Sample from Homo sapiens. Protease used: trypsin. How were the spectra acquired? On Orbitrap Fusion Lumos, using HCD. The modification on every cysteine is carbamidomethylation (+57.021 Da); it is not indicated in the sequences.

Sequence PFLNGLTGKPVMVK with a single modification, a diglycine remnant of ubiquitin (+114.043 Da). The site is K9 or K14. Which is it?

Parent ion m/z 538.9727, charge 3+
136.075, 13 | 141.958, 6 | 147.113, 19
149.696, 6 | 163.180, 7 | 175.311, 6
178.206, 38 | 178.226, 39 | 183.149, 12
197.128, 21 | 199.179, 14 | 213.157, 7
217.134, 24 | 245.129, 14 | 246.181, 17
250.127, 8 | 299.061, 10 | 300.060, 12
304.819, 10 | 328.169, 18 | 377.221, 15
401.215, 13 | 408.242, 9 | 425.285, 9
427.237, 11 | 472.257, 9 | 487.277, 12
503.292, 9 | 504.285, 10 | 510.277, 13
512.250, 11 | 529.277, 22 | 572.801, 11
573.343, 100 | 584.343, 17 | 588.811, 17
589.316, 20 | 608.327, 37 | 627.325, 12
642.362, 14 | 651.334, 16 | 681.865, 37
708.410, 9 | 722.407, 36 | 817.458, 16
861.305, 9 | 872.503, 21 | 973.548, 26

The modification resides on K9; written in full, PFLNGLTGK[+114.0429]PVMVK. Putting the modification on K9 matches y1 at 147.113, y2 at 246.181 and y5 at 573.343; putting it on K14 does not.

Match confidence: near certain
Fragment annotation:
* 573.343 = y5
* 973.548 = y8
* 217.134 = a2
* 529.277 = b5
* 872.503 = y7
* 147.113 = y1
* 328.169 = PVM internal
* 246.181 = y2
* 377.221 = y3
* 642.362 = b6
* 245.129 = b2
* 401.215 = TGK[+114.0429] internal
* 487.277 = y8 2+
* 512.250 = b5-NH3
* 427.237 = PVMV internal
* 408.242 = y6 2+
* 472.257 = b4